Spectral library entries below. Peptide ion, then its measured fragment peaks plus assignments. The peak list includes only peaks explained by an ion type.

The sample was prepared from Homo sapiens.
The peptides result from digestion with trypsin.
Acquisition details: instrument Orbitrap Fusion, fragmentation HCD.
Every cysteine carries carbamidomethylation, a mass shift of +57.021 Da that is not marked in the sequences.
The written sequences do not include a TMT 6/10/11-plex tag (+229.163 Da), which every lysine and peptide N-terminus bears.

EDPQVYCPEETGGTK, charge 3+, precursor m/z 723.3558
133.04; 31 imm(C(cam)) / 136.08; 70 imm(Y) / 199.11; 26 int(PE-CO) / 226.12; 7 int(PQ) / 227.10; 35 int(PE) / 230.17; 55 whole tag / 258.09; 4 int(CP) / 259.09; 5 int(EE) / 324.10; 6 int(YC) / 356.14; 21 int(PEE)
359.21; 10 b1 / 376.27; 30 y1 / 387.13; 10 int(CPE) / 459.31; 4 y2-H2O / 474.24; 96 b2 / 477.32; 16 y2 / 515.27; 4 y8-H2O++ / 524.28; 5 y8++ / 534.35; 27 y3 / 571.29; 7 b3
573.35; 6 y4-H2O / 591.36; 58 y4 / 671.35; 15 a4 / 674.40; 6 y5-H2O / 692.41; 47 y5 / 699.35; 100 b4 / 770.42; 22 a5 / 798.42; 78 b5 / 803.44; 9 y6-H2O / 821.46; 25 y6
932.48; 6 y7-H2O / 933.48; 9 a6 / 950.50; 8 y7 / 961.48; 35 b6 / 1029.54; 6 y8-H2O / 1047.54; 42 y8 / 1093.52; 9 a7 / 1121.50; 14 b7
Est. probability: 0.99

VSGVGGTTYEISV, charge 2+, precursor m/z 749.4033
136.08; 100 imm(Y) / 201.12; 9 int(IS) / 205.12; 17 y2 / 230.17; 52 whole tag / 237.12; 7 int(TY-CO) / 265.12; 7 int(TY) / 293.11; 10 int(YE) / 301.24; 4 a1 / 329.24; 9 b1 / 416.27; 5 b2
544.37; 6 a4 / 572.36; 20 b4 / 629.38; 11 b5 / 686.40; 20 b6 / 759.45; 6 a7 / 769.44; 10 b7-H2O / 787.45; 19 b7 / 860.50; 6 a8 / 870.49; 27 b8-H2O / 888.50; 31 b8
1023.57; 6 a9 / 1033.54; 6 b9-H2O / 1034.54; 7 b9-H2O 13C / 1051.56; 12 b9 / 1152.61; 8 a10 / 1180.60; 17 b10
Est. probability: 0.99